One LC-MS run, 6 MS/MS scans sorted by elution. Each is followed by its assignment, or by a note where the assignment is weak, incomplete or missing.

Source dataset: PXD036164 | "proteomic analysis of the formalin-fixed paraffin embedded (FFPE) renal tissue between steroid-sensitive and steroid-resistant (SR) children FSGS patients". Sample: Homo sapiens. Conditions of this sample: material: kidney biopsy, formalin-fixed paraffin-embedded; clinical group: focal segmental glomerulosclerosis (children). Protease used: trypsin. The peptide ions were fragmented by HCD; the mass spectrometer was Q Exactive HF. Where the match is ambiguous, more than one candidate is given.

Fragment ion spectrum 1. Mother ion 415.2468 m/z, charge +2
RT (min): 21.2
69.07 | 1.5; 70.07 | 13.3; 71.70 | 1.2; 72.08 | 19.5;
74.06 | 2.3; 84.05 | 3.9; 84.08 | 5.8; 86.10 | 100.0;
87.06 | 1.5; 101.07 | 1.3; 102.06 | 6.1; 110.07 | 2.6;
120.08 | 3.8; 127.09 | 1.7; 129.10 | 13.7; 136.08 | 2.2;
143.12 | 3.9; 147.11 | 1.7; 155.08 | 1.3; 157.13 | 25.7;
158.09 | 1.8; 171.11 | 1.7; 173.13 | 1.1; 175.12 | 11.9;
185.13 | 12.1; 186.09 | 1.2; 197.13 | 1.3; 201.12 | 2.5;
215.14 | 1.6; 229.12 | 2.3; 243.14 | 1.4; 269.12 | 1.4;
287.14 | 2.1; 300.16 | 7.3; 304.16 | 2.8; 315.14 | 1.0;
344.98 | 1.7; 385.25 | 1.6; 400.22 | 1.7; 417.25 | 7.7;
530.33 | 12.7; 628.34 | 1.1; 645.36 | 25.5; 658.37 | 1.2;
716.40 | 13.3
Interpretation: LADLIER
Estimated probability: 90%
Interpreted peaks:
69.07 | 1.5 (unknown); 70.07 | 13.3 (unknown); 71.70 | 1.2 (unknown); 72.08 | 19.5 (unknown);
74.06 | 2.3 (unknown); 84.05 | 3.9 (Imm-E-H2O); 84.08 | 5.8 (unknown); 86.10 | 100.0 (Imm-L/I);
87.06 | 1.5 (unknown); 101.07 | 1.3 (unknown); 102.06 | 6.1 (Imm-E); 110.07 | 2.6 (unknown);
120.08 | 3.8 (unknown); 127.09 | 1.7 (unknown); 129.10 | 13.7 (unknown); 136.08 | 2.2 (unknown);
143.12 | 3.9 (unknown); 147.11 | 1.7 (unknown); 155.08 | 1.3 (unknown); 157.13 | 25.7 (a2);
158.09 | 1.8 (y1-NH3); 171.11 | 1.7 (unknown); 173.13 | 1.1 (unknown); 175.12 | 11.9 (y1);
185.13 | 12.1 (b2); 186.09 | 1.2 (unknown); 197.13 | 1.3 (unknown); 201.12 | 2.5 (int. DL-CO);
215.14 | 1.6 (unknown); 229.12 | 2.3 (int. DL); 243.14 | 1.4 (int. IE); 269.12 | 1.4 (unknown);
287.14 | 2.1 (y2-NH3); 300.16 | 7.3 (b3); 304.16 | 2.8 (y2); 315.14 | 1.0 (unknown);
344.98 | 1.7 (unknown); 385.25 | 1.6 (unknown); 400.22 | 1.7 (y3-NH3); 417.25 | 7.7 (y3);
530.33 | 12.7 (y4); 628.34 | 1.1 (unknown); 645.36 | 25.5 (y5); 658.37 | 1.2 (unknown);
716.40 | 13.3 (y6)

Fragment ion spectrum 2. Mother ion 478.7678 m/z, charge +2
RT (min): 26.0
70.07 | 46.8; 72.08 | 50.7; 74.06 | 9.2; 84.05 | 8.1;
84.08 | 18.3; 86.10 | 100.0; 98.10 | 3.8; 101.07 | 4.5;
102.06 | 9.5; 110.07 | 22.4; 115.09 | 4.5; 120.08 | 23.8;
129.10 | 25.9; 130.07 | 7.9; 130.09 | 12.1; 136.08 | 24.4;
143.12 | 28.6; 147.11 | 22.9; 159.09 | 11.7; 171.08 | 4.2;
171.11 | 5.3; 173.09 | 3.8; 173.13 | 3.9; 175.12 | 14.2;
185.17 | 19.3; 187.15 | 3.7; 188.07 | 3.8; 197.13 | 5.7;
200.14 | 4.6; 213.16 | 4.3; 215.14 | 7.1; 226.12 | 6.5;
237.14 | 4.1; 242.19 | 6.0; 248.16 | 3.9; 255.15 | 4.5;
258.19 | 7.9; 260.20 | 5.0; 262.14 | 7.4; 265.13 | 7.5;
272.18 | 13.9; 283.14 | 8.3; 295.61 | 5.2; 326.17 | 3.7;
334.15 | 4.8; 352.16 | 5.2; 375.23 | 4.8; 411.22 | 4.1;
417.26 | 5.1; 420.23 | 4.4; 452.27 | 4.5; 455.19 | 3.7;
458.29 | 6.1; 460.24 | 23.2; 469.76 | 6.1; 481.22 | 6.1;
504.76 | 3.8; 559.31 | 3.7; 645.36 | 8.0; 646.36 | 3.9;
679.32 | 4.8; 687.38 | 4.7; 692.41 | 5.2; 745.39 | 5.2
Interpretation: [+27.9949]-VHSFPTLK
Estimated probability: 60%
Interpreted peaks:
70.07 | 46.8 (Imm-P); 72.08 | 50.7 (Imm-V); 74.06 | 9.2 (Imm-T); 84.05 | 8.1 (unknown);
84.08 | 18.3 (Imm-K-NH3); 86.10 | 100.0 (Imm-L/I); 98.10 | 3.8 (unknown); 101.07 | 4.5 (unknown);
102.06 | 9.5 (unknown); 110.07 | 22.4 (Imm-H); 115.09 | 4.5 (unknown); 120.08 | 23.8 (Imm-F);
129.10 | 25.9 (y1-H2O); 130.07 | 7.9 (unknown); 130.09 | 12.1 (y1-NH3); 136.08 | 24.4 (unknown);
143.12 | 28.6 (unknown); 147.11 | 22.9 (y1); 159.09 | 11.7 (unknown); 171.08 | 4.2 (unknown);
171.11 | 5.3 (unknown); 173.09 | 3.8 (unknown); 173.13 | 3.9 (unknown); 175.12 | 14.2 (unknown);
185.17 | 19.3 (unknown); 187.15 | 3.7 (unknown); 188.07 | 3.8 (unknown); 197.13 | 5.7 (unknown);
200.14 | 4.6 (unknown); 213.16 | 4.3 (unknown); 215.14 | 7.1 (unknown); 226.12 | 6.5 (unknown);
237.14 | 4.1 (a2); 242.19 | 6.0 (unknown); 248.16 | 3.9 (unknown); 255.15 | 4.5 (unknown);
258.19 | 7.9 (unknown); 260.20 | 5.0 (y2); 262.14 | 7.4 (unknown); 265.13 | 7.5 (b2);
272.18 | 13.9 (unknown); 283.14 | 8.3 (unknown); 295.61 | 5.2 (unknown); 326.17 | 3.7 (unknown);
334.15 | 4.8 (b3-H2O); 352.16 | 5.2 (b3); 375.23 | 4.8 (unknown); 411.22 | 4.1 (unknown);
417.26 | 5.1 (unknown); 420.23 | 4.4 (unknown); 452.27 | 4.5 (unknown); 455.19 | 3.7 (unknown);
458.29 | 6.1 (y4); 460.24 | 23.2 (unknown); 469.76 | 6.1 (precursor-H2O^2); 481.22 | 6.1 (b4-H2O);
504.76 | 3.8 (unknown); 559.31 | 3.7 (unknown); 645.36 | 8.0 (unknown); 646.36 | 3.9 (unknown);
679.32 | 4.8 (b6-H2O); 687.38 | 4.7 (unknown); 692.41 | 5.2 (y6); 745.39 | 5.2 (unknown)

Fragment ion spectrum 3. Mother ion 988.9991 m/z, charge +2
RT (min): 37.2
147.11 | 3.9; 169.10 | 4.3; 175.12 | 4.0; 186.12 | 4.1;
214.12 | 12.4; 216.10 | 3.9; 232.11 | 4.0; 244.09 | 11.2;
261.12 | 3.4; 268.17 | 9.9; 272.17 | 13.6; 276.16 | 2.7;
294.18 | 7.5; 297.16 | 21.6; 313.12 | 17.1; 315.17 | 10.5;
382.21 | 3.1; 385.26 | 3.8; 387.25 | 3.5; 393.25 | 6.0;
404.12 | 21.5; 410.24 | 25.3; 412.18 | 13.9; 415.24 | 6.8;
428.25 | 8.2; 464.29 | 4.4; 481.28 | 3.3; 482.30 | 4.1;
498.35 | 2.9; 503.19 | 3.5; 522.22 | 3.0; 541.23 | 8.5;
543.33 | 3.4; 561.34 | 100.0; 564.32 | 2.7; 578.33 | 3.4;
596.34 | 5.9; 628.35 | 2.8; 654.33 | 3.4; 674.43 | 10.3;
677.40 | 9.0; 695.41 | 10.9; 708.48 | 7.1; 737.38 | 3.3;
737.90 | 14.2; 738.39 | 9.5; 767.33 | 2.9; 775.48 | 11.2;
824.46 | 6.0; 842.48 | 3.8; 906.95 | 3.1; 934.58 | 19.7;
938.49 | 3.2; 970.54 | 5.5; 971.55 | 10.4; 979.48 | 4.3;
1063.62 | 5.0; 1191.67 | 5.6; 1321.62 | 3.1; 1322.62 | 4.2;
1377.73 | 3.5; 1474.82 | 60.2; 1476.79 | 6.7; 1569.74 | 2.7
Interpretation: [+57.0215]-GEC[+57.0215]VPGEQEPEPILIPR
Estimated probability: 70%
Interpreted peaks:
147.11 | 3.9 (unknown); 169.10 | 4.3 (unknown); 175.12 | 4.0 (y1); 186.12 | 4.1 (unknown);
214.12 | 12.4 (unknown); 216.10 | 3.9 (a2); 232.11 | 4.0 (unknown); 244.09 | 11.2 (b2);
261.12 | 3.4 (unknown); 268.17 | 9.9 (unknown); 272.17 | 13.6 (y2); 276.16 | 2.7 (unknown);
294.18 | 7.5 (unknown); 297.16 | 21.6 (unknown); 313.12 | 17.1 (unknown); 315.17 | 10.5 (unknown);
382.21 | 3.1 (unknown); 385.26 | 3.8 (y3); 387.25 | 3.5 (unknown); 393.25 | 6.0 (unknown);
404.12 | 21.5 (b3); 410.24 | 25.3 (unknown); 412.18 | 13.9 (int. PGEQ); 415.24 | 6.8 (unknown);
428.25 | 8.2 (unknown); 464.29 | 4.4 (unknown); 481.28 | 3.3 (unknown); 482.30 | 4.1 (unknown);
498.35 | 2.9 (unknown); 503.19 | 3.5 (b4); 522.22 | 3.0 (unknown); 541.23 | 8.5 (int. PGEQE);
543.33 | 3.4 (unknown); 561.34 | 100.0 (unknown); 564.32 | 2.7 (unknown); 578.33 | 3.4 (unknown);
596.34 | 5.9 (y10^2); 628.35 | 2.8 (unknown); 654.33 | 3.4 (unknown); 674.43 | 10.3 (unknown);
677.40 | 9.0 (unknown); 695.41 | 10.9 (unknown); 708.48 | 7.1 (y6); 737.38 | 3.3 (unknown);
737.90 | 14.2 (y13^2); 738.39 | 9.5 (unknown); 767.33 | 2.9 (unknown); 775.48 | 11.2 (unknown);
824.46 | 6.0 (unknown); 842.48 | 3.8 (unknown); 906.95 | 3.1 (unknown); 934.58 | 19.7 (y8);
938.49 | 3.2 (unknown); 970.54 | 5.5 (unknown); 971.55 | 10.4 (unknown); 979.48 | 4.3 (unknown);
1063.62 | 5.0 (y9); 1191.67 | 5.6 (y10); 1321.62 | 3.1 (unknown); 1322.62 | 4.2 (unknown);
1377.73 | 3.5 (y12); 1474.82 | 60.2 (y13); 1476.79 | 6.7 (unknown); 1569.74 | 2.7 (unknown)

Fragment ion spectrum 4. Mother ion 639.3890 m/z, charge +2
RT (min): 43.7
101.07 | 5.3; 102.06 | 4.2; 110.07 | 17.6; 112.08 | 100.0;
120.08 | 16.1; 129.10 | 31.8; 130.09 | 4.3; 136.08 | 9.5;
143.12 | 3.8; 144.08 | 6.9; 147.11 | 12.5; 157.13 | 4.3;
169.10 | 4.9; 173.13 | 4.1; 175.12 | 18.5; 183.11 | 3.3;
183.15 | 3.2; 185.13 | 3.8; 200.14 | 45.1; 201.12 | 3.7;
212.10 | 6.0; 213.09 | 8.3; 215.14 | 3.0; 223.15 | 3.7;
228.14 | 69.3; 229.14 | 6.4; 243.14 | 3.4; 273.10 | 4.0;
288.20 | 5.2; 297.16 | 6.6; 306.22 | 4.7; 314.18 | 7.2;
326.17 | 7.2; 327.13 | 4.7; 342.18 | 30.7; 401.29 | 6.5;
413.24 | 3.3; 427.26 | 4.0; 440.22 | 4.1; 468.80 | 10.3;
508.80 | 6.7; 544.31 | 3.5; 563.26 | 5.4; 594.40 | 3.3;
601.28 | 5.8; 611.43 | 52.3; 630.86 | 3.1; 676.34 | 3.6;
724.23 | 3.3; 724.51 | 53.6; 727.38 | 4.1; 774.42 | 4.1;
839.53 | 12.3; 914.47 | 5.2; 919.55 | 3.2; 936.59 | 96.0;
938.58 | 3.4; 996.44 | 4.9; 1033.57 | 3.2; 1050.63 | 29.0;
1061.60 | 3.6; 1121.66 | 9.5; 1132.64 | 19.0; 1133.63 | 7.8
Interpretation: K[+27.9949]ANPDLPILIR
Estimated probability: 90%
Interpreted peaks:
101.07 | 5.3 (unknown); 102.06 | 4.2 (unknown); 110.07 | 17.6 (unknown); 112.08 | 100.0 (unknown);
120.08 | 16.1 (unknown); 129.10 | 31.8 (a1); 130.09 | 4.3 (unknown); 136.08 | 9.5 (unknown);
143.12 | 3.8 (unknown); 144.08 | 6.9 (unknown); 147.11 | 12.5 (unknown); 157.13 | 4.3 (unknown);
169.10 | 4.9 (unknown); 173.13 | 4.1 (unknown); 175.12 | 18.5 (y1); 183.11 | 3.3 (unknown);
183.15 | 3.2 (unknown); 185.13 | 3.8 (unknown); 200.14 | 45.1 (a2); 201.12 | 3.7 (unknown);
212.10 | 6.0 (int. NP); 213.09 | 8.3 (int. PD); 215.14 | 3.0 (unknown); 223.15 | 3.7 (unknown);
228.14 | 69.3 (b2); 229.14 | 6.4 (unknown); 243.14 | 3.4 (unknown); 273.10 | 4.0 (unknown);
288.20 | 5.2 (y2); 297.16 | 6.6 (unknown); 306.22 | 4.7 (y5^2); 314.18 | 7.2 (a3);
326.17 | 7.2 (int. PDL); 327.13 | 4.7 (int. NPD); 342.18 | 30.7 (b3); 401.29 | 6.5 (y3);
413.24 | 3.3 (unknown); 427.26 | 4.0 (unknown); 440.22 | 4.1 (int. NPDL); 468.80 | 10.3 (y8^2);
508.80 | 6.7 (unknown); 544.31 | 3.5 (unknown); 563.26 | 5.4 (unknown); 594.40 | 3.3 (y5-NH3);
601.28 | 5.8 (unknown); 611.43 | 52.3 (y5); 630.86 | 3.1 (unknown); 676.34 | 3.6 (unknown);
724.23 | 3.3 (unknown); 724.51 | 53.6 (y6); 727.38 | 4.1 (unknown); 774.42 | 4.1 (unknown);
839.53 | 12.3 (y7); 914.47 | 5.2 (unknown); 919.55 | 3.2 (unknown); 936.59 | 96.0 (y8);
938.58 | 3.4 (unknown); 996.44 | 4.9 (unknown); 1033.57 | 3.2 (unknown); 1050.63 | 29.0 (y9);
1061.60 | 3.6 (unknown); 1121.66 | 9.5 (y10); 1132.64 | 19.0 (unknown); 1133.63 | 7.8 (unknown)

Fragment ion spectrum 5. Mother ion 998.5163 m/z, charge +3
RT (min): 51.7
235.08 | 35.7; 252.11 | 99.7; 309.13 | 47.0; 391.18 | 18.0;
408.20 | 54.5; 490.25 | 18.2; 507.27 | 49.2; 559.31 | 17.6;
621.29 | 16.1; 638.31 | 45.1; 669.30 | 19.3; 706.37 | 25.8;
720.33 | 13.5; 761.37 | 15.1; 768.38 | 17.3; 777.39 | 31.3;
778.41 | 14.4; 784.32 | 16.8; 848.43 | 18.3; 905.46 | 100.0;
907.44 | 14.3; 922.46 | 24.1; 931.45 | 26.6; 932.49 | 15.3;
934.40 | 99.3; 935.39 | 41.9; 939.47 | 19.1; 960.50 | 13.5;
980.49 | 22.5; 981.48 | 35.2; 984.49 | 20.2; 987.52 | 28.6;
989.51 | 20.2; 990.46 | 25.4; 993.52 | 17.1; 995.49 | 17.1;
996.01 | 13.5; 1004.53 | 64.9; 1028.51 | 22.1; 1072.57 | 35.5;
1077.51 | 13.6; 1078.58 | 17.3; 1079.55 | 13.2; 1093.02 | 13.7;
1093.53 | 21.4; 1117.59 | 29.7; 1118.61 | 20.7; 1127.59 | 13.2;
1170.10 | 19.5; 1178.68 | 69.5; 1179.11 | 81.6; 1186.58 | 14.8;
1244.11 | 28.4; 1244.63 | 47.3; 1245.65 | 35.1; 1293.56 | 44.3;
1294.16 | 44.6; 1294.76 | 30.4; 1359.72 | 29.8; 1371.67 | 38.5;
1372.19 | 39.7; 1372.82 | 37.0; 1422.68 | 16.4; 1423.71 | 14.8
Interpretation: NHGVVMPDANK[+14.0157]ENTLNQLVGAAFGAAGQR
Estimated probability: 60%
Other possibilities: NHGVVMPDANKE[+14.0157]NTLNQLVGAAFGAAGQR 25%
Positional isomers that this scan does not fully resolve.
Interpreted peaks, taking the likeliest candidate:
235.08 | 35.7 (b2-NH3); 252.11 | 99.7 (b2); 309.13 | 47.0 (b3); 391.18 | 18.0 (unknown);
408.20 | 54.5 (b4); 490.25 | 18.2 (unknown); 507.27 | 49.2 (b5); 559.31 | 17.6 (y6);
621.29 | 16.1 (b6-NH3); 638.31 | 45.1 (b6); 669.30 | 19.3 (unknown); 706.37 | 25.8 (y7);
720.33 | 13.5 (unknown); 761.37 | 15.1 (b14^2); 768.38 | 17.3 (unknown); 777.39 | 31.3 (y8);
778.41 | 14.4 (y16-H2O^2); 784.32 | 16.8 (unknown); 848.43 | 18.3 (y9); 905.46 | 100.0 (y10);
907.44 | 14.3 (unknown); 922.46 | 24.1 (unknown); 931.45 | 26.6 (unknown); 932.49 | 15.3 (unknown);
934.40 | 99.3 (unknown); 935.39 | 41.9 (unknown); 939.47 | 19.1 (unknown); 960.50 | 13.5 (y28^3);
980.49 | 22.5 (unknown); 981.48 | 35.2 (unknown); 984.49 | 20.2 (unknown); 987.52 | 28.6 (y11-NH3);
989.51 | 20.2 (unknown); 990.46 | 25.4 (unknown); 993.52 | 17.1 (unknown); 995.49 | 17.1 (b18^2);
996.01 | 13.5 (unknown); 1004.53 | 64.9 (y11); 1028.51 | 22.1 (unknown); 1072.57 | 35.5 (y21^2);
1077.51 | 13.6 (unknown); 1078.58 | 17.3 (unknown); 1079.55 | 13.2 (unknown); 1093.02 | 13.7 (unknown);
1093.53 | 21.4 (unknown); 1117.59 | 29.7 (unknown); 1118.61 | 20.7 (unknown); 1127.59 | 13.2 (unknown);
1170.10 | 19.5 (y23-NH3^2); 1178.68 | 69.5 (unknown); 1179.11 | 81.6 (unknown); 1186.58 | 14.8 (unknown);
1244.11 | 28.4 (y24^2); 1244.63 | 47.3 (unknown); 1245.65 | 35.1 (y13); 1293.56 | 44.3 (unknown);
1294.16 | 44.6 (unknown); 1294.76 | 30.4 (unknown); 1359.72 | 29.8 (y14); 1371.67 | 38.5 (unknown);
1372.19 | 39.7 (unknown); 1372.82 | 37.0 (unknown); 1422.68 | 16.4 (unknown); 1423.71 | 14.8 (unknown)

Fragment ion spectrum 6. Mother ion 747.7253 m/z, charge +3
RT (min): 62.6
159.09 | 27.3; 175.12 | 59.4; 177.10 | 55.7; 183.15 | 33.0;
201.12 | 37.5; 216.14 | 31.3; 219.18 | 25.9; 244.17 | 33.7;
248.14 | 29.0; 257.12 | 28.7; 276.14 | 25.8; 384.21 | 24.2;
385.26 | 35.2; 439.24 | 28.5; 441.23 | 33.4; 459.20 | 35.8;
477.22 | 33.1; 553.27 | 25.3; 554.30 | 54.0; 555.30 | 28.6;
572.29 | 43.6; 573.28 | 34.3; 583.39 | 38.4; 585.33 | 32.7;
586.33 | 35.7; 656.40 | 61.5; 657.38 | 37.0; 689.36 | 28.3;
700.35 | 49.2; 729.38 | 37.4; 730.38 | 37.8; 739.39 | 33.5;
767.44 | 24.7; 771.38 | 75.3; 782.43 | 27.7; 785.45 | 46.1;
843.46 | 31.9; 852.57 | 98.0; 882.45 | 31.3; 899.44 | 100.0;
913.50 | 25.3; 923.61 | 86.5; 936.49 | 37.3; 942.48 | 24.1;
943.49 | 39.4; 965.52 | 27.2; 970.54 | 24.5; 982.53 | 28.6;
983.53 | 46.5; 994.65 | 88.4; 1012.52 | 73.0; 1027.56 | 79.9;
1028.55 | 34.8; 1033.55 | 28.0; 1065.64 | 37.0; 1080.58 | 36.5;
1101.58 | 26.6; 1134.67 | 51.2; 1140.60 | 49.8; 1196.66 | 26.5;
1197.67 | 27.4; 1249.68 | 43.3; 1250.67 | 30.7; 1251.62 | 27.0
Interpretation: [+57.0215]-FANSLVGVQQQLQAFNTYR
Estimated probability: 65%
Interpreted peaks:
159.09 | 27.3 (unknown); 175.12 | 59.4 (y1); 177.10 | 55.7 (a1); 183.15 | 33.0 (unknown);
201.12 | 37.5 (unknown); 216.14 | 31.3 (unknown); 219.18 | 25.9 (unknown); 244.17 | 33.7 (unknown);
248.14 | 29.0 (a2); 257.12 | 28.7 (unknown); 276.14 | 25.8 (b2); 384.21 | 24.2 (unknown);
385.26 | 35.2 (unknown); 439.24 | 28.5 (y3); 441.23 | 33.4 (y7-H2O^2); 459.20 | 35.8 (b4-H2O);
477.22 | 33.1 (b4); 553.27 | 25.3 (y4); 554.30 | 54.0 (unknown); 555.30 | 28.6 (unknown);
572.29 | 43.6 (b5-H2O); 573.28 | 34.3 (b5-NH3); 583.39 | 38.4 (unknown); 585.33 | 32.7 (unknown);
586.33 | 35.7 (unknown); 656.40 | 61.5 (unknown); 657.38 | 37.0 (unknown); 689.36 | 28.3 (b6);
700.35 | 49.2 (y5); 729.38 | 37.4 (unknown); 730.38 | 37.8 (unknown); 739.39 | 33.5 (y12-H2O^2);
767.44 | 24.7 (unknown); 771.38 | 75.3 (y6); 782.43 | 27.7 (unknown); 785.45 | 46.1 (unknown);
843.46 | 31.9 (unknown); 852.57 | 98.0 (unknown); 882.45 | 31.3 (unknown); 899.44 | 100.0 (y7);
913.50 | 25.3 (unknown); 923.61 | 86.5 (unknown); 936.49 | 37.3 (unknown); 942.48 | 24.1 (unknown);
943.49 | 39.4 (unknown); 965.52 | 27.2 (unknown); 970.54 | 24.5 (unknown); 982.53 | 28.6 (unknown);
983.53 | 46.5 (y17^2); 994.65 | 88.4 (unknown); 1012.52 | 73.0 (y8); 1027.56 | 79.9 (unknown);
1028.55 | 34.8 (unknown); 1033.55 | 28.0 (unknown); 1065.64 | 37.0 (unknown); 1080.58 | 36.5 (unknown);
1101.58 | 26.6 (b10); 1134.67 | 51.2 (unknown); 1140.60 | 49.8 (y9); 1196.66 | 26.5 (unknown);
1197.67 | 27.4 (unknown); 1249.68 | 43.3 (unknown); 1250.67 | 30.7 (unknown); 1251.62 | 27.0 (y10-NH3)